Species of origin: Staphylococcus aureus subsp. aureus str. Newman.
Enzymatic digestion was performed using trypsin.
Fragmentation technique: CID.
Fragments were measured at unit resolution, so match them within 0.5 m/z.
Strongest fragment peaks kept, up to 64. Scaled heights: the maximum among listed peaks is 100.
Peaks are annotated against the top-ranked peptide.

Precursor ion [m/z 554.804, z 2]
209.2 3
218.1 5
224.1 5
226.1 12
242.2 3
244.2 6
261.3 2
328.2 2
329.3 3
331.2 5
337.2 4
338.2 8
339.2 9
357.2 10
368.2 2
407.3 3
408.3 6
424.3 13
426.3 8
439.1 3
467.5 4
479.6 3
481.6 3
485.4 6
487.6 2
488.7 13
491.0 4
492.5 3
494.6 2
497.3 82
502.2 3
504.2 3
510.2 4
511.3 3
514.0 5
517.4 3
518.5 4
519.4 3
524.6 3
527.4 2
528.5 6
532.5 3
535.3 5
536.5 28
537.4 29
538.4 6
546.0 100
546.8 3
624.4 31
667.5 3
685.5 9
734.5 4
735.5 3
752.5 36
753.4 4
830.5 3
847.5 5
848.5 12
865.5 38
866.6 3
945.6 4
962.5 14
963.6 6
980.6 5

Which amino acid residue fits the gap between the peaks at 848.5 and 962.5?
Gap: 114.0 | Match: asparagine (N) | Residue mass: 114.0

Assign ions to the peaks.
y2 +NK at 261.3 | y3 +Y at 424.3 | y5 +AE at 624.4 | y6 +K at 752.5 | y7 +L at 865.5 | y8 2+ +K at 497.3 | b3 +DKL at 357.2 | b4 +K at 485.4 | b6 +AE at 685.5 | b7 +Y at 848.5 | b8 +N at 962.5 | y3-NH3 at 407.3 | y4-H2O at 535.3 | y6-H2O at 734.5 | y7-H2O at 847.5 | b2-H2O at 226.1 | b3-H2O at 339.2 | b6-H2O at 667.5 | b7-H2O at 830.5 | b8-NH3 at 945.6 | a3 at 329.3 | parent-H2O 2+ at 546.0 | y6 iso1 at 753.4 | y7 iso1 at 866.6 | b8 iso1 at 963.6

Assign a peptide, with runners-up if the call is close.
DKLKAEYNK
How sure: very strong, 99%

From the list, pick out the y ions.
y2, y3, y5, y6, y7 and y8.

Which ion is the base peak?
It is parent-H2O 2+ at m/z 546.0: the whole peptide after loss of water.